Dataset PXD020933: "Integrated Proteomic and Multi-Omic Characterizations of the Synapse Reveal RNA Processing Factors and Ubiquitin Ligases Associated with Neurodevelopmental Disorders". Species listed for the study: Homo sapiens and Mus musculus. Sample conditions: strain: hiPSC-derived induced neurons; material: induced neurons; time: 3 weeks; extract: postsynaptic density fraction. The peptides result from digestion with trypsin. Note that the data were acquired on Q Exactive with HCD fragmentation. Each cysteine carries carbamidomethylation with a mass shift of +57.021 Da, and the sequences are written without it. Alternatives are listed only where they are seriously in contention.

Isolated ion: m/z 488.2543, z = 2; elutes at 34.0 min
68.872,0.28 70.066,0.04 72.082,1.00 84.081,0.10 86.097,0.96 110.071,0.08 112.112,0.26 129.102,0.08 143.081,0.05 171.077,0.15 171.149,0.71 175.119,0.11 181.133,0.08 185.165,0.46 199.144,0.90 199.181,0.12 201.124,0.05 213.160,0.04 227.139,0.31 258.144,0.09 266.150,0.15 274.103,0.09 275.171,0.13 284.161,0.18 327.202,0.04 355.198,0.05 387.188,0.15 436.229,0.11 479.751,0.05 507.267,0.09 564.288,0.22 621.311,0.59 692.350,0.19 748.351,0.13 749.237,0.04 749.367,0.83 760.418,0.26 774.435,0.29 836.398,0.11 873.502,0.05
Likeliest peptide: (+26)-LSGAGGAGGFR
How sure: 85%
Next best: other (15%)
Modified residues: an acetaldehyde adduct on the N-terminus | Calculated monoisotopic mass: 974.4934 Da | Precursor mass error: +0.7 ppm | Matched intensity: 53% | Source protein: Alpha-internexin (INA, Q16352) | Residues the ladder does not order: G8-F10
Peak annotations:
imm. L/I 86.097
a1 112.112
y1 175.119
a2 199.144
b2 227.139
b3-H2O 266.150
b3 284.161
a4 327.202
b4 355.198
y4 436.229
y5 507.267
y6 564.288
y7 621.311
y8 692.350
y9 749.367
y10 836.398